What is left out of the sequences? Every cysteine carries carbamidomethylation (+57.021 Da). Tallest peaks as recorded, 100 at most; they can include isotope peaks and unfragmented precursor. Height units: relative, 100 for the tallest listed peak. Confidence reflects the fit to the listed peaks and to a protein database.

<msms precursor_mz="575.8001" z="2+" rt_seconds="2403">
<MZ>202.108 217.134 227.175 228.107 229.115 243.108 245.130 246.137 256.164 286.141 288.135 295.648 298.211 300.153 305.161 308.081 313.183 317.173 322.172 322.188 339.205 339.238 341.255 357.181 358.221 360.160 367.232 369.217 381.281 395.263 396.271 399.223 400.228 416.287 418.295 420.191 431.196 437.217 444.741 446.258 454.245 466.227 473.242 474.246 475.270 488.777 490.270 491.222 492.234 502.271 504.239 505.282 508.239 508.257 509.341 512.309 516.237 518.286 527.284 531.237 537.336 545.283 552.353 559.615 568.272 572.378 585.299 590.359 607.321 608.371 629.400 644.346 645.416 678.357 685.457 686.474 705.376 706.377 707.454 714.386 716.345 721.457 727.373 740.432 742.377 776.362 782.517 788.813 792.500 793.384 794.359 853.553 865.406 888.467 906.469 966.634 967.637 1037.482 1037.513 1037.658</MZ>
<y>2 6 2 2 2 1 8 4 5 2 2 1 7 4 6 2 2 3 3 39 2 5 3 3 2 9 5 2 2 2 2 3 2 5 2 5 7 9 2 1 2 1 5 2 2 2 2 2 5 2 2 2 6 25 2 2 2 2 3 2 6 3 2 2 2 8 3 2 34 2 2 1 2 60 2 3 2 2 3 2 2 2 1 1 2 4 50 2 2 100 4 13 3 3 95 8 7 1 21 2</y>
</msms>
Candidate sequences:
1. LMIDAVADFR (prob. 99%)
PTMs: none; Formula: C51H83N13O15S; From protein: Deoxyhypusine synthase-like protein (CC_0359, Q9AB72); Position in protein: 242-251; Measured neutral mass: 1149.586 Da; Order not shown by the fragments: F9-R10
Fragment ions: 217.13 [a(2)], 245.13 [b(2)], 286.14 [DAV internal], 295.65 [y(5)-NH3 2+], 305.16 [y(2)-NH3], 322.19 [y(2)], 358.22 [b(3)], 360.16 [MID internal], 399.22 [IDAV internal], 420.19 [y(3)-NH3], 431.20 [MIDA internal], 437.22 [y(3)], 444.74 [y(8)-H2O 2+], 473.24 [b(4)], 474.25 [b(4) 13C], 491.22 [y(4)-NH3], 508.26 [y(4)], 607.32 [y(5)], 678.36 [y(6)], 714.39 [b(7)], 776.36 [y(7)-NH3], 793.38 [y(7)], 888.47 [y(8)-H2O], 906.47 [y(8)], 1037.51 [y(9)]

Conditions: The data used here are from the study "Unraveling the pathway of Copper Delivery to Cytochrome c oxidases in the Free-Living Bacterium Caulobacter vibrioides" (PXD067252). Species of origin: Caulobacter vibrioides NA1000. Sample details: strain: NA1000; material: whole cells. Proteins were proteolysed with trypsin. Spectrometer: timsTOF Pro.